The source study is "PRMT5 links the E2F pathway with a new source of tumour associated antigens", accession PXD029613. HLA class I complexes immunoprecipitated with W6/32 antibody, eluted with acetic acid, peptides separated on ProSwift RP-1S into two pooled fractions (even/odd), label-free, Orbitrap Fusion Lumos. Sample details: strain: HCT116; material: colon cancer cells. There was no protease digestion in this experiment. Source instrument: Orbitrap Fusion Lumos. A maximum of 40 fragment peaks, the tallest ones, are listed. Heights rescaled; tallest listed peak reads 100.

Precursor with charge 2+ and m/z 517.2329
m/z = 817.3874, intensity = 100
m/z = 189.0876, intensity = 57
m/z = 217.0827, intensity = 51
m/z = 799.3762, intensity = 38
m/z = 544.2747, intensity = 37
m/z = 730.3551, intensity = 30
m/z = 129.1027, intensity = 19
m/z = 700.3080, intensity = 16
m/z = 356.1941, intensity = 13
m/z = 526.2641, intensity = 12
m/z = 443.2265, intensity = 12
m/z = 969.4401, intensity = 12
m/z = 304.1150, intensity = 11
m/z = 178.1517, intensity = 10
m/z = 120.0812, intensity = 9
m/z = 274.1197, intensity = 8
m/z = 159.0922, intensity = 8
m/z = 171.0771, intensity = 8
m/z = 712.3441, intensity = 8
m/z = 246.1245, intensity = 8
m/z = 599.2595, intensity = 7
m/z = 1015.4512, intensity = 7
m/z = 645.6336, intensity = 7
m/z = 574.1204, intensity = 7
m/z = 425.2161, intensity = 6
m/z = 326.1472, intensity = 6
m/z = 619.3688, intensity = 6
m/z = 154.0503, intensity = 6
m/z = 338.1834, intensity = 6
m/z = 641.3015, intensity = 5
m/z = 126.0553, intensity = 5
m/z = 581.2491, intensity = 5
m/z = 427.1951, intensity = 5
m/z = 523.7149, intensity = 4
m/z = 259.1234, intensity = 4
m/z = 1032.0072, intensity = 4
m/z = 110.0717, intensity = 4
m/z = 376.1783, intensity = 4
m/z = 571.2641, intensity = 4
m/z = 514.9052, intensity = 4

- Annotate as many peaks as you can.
  y3 +HTV	356.1941
y4 +S	443.2265
y5 +T	544.2747
y6 +W	730.3551
y7 +S	817.3874
b2 +SE	217.0827
b3 +S	304.1150
y3-H2O	338.1834
y4-H2O	425.2161
y5-H2O	526.2641
y6-H2O	712.3441
y7-H2O	799.3762
a2	189.0876
internal-SW-CO	246.1245
internal-SW	274.1197
internal-TSH	326.1472
internal-TSHT	427.1951
imm(H)	110.0717
imm(W)	159.0922

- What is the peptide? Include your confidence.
  - SESWTSHTV 99%

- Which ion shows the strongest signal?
  m/z 817.3874 is identified as y7, representing the last 7 residues (SWTSHTV), charge 1+.

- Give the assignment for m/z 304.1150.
  For m/z 304.1150, the assignment is b3: the first 3 residues (SES), charge 1+.

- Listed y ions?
  y3, y4, y5, y6 and y7.